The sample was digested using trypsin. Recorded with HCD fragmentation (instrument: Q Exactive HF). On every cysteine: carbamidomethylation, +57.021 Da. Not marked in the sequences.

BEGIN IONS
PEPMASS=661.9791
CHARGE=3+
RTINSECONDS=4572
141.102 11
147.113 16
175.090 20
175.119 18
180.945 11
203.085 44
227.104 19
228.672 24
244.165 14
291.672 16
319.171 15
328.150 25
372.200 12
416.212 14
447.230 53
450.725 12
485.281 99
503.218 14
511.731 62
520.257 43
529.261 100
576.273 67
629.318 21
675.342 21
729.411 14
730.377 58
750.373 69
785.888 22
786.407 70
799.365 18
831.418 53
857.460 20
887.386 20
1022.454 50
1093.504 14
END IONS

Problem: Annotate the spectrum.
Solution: 147.11 [y1 +K]; 831.42 [y7]; 416.21 [y7(2+)]; 372.20 [b3 +RSQ]; 485.28 [b4 +L]; 291.67 [b5(2+) +P]; 729.41 [b6 +F]; 857.46 [b8 +GA]; 450.73 [y8-H3PO4(2+)]; 629.32 [precursor-H3PO4(3+)]

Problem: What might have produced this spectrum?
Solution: RSQLPFGAES(ph)PSDQEKK (very strong, 99%)

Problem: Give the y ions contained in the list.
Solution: y1 and y7.

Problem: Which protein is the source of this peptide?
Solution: DUF4476 domain-containing protein (CELE_R148.3, Q8ITY8), residues 1004 to 1020.

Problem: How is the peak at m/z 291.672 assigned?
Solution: The peak at m/z 291.672 comes from b5(2+), that is, the first 5 residues (RSQLP), charge 2+.

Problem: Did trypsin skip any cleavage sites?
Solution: 2 found, after R1 and K16.